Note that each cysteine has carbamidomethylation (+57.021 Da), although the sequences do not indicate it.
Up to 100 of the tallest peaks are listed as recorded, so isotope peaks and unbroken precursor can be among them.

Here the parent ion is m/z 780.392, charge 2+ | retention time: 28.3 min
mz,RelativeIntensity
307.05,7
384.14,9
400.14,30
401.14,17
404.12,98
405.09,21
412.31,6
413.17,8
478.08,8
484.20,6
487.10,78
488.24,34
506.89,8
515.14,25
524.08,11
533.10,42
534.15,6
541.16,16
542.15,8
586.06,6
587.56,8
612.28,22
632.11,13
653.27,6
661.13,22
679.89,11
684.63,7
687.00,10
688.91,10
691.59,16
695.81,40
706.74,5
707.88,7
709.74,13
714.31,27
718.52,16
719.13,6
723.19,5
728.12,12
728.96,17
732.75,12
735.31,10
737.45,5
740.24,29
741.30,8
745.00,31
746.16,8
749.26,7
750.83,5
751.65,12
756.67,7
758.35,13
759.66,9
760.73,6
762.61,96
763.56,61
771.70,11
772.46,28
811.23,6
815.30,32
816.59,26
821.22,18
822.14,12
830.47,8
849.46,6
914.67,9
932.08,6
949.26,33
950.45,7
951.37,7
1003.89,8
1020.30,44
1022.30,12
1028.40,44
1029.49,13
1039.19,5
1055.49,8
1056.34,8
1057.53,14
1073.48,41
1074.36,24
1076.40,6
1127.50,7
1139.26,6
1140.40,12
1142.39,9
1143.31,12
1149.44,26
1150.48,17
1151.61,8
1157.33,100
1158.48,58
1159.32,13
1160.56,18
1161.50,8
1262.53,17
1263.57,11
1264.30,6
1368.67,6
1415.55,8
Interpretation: no reliable match

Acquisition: Protein digestion was performed with trypsin. Fragmentation method: CID. MS2 resolution: low (0.5 m/z tolerance).